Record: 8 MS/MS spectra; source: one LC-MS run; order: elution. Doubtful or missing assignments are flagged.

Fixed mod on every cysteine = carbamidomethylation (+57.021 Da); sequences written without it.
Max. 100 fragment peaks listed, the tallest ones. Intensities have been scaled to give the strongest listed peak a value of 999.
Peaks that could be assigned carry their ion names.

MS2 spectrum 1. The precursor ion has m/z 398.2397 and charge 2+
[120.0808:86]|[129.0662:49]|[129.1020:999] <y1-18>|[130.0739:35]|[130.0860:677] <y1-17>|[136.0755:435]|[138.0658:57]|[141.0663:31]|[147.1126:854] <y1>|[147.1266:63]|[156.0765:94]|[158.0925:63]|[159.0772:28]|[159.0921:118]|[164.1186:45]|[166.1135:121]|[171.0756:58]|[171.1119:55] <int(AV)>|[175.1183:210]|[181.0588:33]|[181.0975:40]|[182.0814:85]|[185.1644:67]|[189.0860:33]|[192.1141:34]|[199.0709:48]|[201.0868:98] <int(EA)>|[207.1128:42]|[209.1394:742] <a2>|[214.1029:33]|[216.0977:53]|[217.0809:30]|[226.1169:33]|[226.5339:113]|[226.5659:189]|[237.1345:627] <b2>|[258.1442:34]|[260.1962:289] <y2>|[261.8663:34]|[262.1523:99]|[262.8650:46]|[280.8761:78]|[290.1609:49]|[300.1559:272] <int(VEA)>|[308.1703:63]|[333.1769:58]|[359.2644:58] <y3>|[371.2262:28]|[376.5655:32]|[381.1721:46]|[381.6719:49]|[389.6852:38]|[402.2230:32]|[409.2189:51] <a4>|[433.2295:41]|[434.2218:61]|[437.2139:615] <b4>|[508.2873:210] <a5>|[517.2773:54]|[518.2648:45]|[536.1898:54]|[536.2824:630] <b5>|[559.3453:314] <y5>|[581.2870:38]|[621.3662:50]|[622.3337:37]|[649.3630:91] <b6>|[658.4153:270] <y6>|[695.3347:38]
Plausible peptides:
#1 HVEAVIK (50%)
#2 HVEAIVK (20%)
These differ by one swap of neighbours.

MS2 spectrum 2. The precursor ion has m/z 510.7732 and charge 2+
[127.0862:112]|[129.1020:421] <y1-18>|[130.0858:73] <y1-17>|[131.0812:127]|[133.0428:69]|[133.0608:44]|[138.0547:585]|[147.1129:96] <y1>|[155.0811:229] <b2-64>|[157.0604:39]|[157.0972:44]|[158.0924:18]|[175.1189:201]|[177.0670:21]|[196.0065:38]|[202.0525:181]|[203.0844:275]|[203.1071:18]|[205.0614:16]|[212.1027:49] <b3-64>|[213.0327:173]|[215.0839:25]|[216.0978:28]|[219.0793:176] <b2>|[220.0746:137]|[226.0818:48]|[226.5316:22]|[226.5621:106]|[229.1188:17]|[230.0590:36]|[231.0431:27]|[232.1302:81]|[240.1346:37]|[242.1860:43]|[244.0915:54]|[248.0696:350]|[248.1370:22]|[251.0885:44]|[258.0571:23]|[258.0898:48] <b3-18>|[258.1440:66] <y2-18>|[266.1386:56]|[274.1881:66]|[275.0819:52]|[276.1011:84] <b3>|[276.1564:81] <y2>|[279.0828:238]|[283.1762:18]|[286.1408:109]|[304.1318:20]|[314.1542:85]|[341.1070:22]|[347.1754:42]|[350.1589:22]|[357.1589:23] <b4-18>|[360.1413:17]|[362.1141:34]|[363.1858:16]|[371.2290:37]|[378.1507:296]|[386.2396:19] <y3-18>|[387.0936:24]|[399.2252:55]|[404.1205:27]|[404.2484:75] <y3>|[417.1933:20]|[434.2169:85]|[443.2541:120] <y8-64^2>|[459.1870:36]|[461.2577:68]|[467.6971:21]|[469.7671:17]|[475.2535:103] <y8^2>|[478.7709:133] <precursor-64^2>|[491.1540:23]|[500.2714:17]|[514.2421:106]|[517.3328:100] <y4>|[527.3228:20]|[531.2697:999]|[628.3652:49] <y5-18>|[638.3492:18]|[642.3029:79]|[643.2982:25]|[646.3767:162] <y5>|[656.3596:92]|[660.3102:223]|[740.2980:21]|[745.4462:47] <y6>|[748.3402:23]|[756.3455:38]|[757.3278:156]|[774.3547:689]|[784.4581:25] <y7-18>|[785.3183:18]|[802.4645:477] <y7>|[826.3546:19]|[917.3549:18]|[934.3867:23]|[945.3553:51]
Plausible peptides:
#1 AM[+15.9949]GVELKEK (99%)

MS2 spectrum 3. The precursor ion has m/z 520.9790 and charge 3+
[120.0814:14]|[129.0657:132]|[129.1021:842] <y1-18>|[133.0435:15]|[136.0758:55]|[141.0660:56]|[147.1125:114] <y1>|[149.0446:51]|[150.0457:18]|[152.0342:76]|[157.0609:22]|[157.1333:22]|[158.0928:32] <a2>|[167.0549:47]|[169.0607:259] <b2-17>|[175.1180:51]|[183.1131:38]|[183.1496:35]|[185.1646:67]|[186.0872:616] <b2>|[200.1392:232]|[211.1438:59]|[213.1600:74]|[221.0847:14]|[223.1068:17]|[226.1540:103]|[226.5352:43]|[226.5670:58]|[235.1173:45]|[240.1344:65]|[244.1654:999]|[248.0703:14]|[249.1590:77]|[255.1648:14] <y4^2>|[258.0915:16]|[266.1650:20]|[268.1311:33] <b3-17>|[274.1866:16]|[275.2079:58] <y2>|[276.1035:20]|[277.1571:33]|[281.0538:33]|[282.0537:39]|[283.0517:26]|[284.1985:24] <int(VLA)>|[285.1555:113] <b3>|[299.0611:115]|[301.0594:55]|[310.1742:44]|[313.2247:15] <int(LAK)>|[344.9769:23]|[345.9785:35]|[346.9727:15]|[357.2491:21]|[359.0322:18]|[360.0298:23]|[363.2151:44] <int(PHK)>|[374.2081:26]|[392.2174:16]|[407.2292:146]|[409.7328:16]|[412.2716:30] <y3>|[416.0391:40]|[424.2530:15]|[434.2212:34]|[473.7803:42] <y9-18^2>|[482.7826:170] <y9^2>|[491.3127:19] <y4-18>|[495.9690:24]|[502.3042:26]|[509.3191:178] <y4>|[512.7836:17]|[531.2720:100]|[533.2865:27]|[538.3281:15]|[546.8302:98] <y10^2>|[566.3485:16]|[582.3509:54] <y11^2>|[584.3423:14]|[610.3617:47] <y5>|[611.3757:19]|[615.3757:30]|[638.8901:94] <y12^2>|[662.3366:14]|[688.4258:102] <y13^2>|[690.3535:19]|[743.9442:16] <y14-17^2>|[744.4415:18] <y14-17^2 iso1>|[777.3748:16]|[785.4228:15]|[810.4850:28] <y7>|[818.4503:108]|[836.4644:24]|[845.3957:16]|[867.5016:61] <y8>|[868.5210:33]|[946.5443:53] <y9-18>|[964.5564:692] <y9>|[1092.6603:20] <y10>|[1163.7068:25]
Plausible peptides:
#1 GQVLAKPGSITPHKK (99%)

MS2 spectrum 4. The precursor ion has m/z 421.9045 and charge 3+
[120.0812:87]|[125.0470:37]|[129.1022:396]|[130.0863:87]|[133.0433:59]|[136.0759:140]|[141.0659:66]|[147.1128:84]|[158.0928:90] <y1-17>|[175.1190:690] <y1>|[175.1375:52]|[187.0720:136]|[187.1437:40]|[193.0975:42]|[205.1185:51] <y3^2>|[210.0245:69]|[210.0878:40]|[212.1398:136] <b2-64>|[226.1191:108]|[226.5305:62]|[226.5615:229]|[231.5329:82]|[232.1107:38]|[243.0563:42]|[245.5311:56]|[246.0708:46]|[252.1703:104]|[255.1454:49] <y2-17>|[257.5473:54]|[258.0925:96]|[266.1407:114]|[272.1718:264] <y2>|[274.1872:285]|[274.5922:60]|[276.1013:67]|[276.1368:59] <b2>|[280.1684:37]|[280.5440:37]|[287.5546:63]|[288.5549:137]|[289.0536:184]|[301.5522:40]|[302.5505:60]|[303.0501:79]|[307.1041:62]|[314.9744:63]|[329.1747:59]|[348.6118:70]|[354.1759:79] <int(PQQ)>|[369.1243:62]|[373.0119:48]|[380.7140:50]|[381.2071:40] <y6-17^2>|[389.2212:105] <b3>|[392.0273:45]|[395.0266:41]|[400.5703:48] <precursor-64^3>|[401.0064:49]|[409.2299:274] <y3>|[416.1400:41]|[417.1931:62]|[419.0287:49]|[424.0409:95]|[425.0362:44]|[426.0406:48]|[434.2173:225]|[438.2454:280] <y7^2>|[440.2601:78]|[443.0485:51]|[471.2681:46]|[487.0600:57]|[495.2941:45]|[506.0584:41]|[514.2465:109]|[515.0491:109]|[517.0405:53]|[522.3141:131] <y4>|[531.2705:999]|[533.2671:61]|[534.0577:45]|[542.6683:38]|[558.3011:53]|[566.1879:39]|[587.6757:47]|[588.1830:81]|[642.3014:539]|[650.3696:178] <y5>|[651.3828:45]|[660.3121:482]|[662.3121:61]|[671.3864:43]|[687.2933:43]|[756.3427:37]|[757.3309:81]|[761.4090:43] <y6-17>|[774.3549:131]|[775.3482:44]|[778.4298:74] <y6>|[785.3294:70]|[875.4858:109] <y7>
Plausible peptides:
#1 M[+15.9949]KLPQQIHPR (99%)

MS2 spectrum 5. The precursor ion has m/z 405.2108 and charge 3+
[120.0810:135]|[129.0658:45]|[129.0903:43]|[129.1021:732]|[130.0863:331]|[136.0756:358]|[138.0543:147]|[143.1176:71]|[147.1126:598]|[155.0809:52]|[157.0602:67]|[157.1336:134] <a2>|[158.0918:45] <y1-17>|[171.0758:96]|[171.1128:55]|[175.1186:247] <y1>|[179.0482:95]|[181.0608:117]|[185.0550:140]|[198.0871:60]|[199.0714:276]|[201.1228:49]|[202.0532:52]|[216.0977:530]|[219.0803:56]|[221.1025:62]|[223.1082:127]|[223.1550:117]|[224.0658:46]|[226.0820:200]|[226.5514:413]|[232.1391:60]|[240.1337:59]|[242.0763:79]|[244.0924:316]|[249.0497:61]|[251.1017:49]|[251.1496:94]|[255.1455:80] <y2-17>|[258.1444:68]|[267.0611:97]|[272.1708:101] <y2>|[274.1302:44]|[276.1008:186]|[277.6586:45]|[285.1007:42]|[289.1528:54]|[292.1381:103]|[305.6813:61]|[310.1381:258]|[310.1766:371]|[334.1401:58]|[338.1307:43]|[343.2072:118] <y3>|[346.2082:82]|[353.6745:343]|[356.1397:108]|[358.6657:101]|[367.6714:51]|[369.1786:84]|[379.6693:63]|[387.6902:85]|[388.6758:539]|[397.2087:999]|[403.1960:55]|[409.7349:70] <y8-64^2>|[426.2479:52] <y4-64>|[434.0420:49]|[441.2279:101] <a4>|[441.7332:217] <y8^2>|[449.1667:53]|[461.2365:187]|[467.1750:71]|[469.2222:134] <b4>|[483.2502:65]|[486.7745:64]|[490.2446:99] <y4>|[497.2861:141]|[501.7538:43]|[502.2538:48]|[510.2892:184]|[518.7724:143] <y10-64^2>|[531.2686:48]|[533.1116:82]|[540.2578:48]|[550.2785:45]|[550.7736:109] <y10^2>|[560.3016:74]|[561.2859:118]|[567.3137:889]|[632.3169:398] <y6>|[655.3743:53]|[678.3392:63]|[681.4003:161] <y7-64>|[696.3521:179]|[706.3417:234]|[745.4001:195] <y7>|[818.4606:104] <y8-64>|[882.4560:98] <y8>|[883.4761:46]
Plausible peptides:
#1 IAM[+15.9949]HIAAM[+15.9949]APR (90%)

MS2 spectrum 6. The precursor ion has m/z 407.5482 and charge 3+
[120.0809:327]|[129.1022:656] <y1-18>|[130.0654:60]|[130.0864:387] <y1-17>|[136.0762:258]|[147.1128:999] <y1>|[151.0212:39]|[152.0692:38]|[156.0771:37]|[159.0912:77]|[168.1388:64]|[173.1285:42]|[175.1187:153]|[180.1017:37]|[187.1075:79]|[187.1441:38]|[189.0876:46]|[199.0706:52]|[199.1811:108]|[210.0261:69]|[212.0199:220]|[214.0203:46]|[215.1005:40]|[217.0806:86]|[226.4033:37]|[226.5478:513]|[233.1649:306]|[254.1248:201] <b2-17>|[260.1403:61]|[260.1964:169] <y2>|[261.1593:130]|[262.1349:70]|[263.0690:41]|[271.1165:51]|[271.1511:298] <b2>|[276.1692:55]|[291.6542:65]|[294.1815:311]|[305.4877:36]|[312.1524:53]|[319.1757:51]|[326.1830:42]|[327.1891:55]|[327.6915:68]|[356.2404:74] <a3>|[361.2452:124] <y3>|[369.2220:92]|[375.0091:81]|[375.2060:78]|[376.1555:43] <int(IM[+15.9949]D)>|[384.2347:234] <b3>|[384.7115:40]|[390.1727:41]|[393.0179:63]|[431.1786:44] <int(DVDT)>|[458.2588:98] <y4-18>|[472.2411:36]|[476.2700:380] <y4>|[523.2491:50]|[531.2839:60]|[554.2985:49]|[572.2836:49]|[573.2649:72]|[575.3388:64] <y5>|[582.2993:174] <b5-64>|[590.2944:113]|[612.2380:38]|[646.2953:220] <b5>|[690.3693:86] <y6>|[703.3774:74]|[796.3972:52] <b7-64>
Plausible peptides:
#1 NRIM[+15.9949]DVDTLK (99%)

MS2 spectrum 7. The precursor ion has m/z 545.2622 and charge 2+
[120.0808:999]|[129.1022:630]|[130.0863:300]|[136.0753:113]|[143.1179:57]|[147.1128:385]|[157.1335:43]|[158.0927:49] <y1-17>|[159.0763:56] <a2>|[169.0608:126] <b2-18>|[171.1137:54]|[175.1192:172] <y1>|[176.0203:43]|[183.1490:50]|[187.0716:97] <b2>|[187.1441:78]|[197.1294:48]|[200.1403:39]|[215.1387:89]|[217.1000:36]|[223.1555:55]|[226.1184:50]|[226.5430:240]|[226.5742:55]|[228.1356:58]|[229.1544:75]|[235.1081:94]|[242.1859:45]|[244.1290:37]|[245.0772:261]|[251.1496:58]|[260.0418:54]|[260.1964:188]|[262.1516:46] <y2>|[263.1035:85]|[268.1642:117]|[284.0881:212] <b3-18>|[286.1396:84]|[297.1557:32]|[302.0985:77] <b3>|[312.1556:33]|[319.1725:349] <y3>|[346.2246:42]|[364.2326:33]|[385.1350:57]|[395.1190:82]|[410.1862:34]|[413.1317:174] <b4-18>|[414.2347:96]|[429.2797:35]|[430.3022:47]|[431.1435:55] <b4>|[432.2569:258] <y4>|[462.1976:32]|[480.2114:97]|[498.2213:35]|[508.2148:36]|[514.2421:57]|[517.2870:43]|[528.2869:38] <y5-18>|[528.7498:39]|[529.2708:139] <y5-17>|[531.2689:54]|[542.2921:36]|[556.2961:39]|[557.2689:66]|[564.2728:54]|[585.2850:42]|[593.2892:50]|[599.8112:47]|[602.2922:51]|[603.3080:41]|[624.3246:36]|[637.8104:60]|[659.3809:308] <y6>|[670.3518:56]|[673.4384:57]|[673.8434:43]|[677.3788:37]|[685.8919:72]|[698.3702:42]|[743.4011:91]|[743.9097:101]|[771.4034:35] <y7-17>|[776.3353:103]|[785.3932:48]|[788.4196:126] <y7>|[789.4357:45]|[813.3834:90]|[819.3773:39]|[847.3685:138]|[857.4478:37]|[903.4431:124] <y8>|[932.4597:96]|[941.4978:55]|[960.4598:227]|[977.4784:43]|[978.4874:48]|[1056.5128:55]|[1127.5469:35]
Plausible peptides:
#1 EGDEINLGSR (99%)
Probable second peptide in the scan: FDQNRDAIKDAVIK, 3+, precursor 544.96. Ions: 147.1128 [y1]; 260.1964 [y2]; 263.1035 [b2]; 430.3022 [y4]; 776.3353 [b6]; 847.3685 [b7]; 960.4598 [b8]

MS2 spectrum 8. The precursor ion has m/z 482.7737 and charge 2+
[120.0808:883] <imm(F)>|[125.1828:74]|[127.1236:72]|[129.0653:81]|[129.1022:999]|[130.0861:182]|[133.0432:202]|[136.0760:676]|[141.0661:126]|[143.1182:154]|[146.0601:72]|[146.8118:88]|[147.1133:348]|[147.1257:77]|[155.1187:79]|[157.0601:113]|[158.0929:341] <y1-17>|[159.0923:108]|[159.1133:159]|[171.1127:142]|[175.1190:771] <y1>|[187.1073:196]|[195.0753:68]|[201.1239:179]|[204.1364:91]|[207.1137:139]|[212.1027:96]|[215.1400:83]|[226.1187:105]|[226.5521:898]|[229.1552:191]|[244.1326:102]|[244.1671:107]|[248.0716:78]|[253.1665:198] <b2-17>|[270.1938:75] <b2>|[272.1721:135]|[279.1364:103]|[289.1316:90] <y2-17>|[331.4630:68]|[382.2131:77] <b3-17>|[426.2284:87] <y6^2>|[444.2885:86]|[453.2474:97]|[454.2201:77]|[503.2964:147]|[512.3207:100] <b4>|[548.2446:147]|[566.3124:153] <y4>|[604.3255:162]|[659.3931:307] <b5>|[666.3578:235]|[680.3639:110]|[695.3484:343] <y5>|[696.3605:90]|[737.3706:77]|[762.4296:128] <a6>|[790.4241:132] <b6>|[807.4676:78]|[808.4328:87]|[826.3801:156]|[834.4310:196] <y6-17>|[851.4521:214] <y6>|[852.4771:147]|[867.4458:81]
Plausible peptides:
#1 LREIFMR (99%)

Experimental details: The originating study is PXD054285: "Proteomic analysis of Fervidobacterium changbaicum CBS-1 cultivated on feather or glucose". Derived from Fervidobacterium changbaicum. Recorded for this sample: strain: CBS-1; genome: CP026721. The protease used was trypsin. Acquired on Orbitrap Exploris 480.